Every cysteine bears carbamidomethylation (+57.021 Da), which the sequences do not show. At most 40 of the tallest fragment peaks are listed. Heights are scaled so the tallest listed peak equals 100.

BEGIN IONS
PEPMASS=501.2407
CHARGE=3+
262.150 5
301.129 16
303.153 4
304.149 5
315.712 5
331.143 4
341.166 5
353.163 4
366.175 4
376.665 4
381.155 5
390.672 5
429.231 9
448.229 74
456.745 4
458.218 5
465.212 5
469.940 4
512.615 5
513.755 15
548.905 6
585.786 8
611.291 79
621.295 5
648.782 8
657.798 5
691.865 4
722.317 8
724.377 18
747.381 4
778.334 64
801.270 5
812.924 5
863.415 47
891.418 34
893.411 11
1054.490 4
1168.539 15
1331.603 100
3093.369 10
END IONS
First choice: GLYHFCLYWSR
P(correct): 99%
Formula: C72H96N18O16S; Monoisotopic mass: 1500.6972 Da; Precursor mass error: +2.0 ppm; Bonds covered: 6 of 10; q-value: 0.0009; Source protein: Adhesion G-protein coupled receptor G1 (Adgrg1, Q8K209); Position in protein: 86-96; Species: Mus musculus; Observed mass: 1500.700 Da; Residues whose order the peaks leave open: G1-L2, H4-C6, S10-R11
Assignments: 262.150 (y2 +SR); 448.229 (y3 +W); 611.291 (y4 +Y); 724.377 (y5 +L); 1168.539 (y8 +HFC); 1331.603 (y9 +Y); 778.334 (b6); 891.418 (b7 +L); 1054.490 (b8 +Y); 657.798 (y9-NH3^2); 301.129 (int(YH))

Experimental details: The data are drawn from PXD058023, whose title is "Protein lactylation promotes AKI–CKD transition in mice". The sample was prepared from Mus musculus. The sample: material: kidney. Proteolysis was carried out with trypsin. MS instrument: timsTOF Pro. Fragment peaks have been charge-reduced to 1+ wherever their charge could be determined.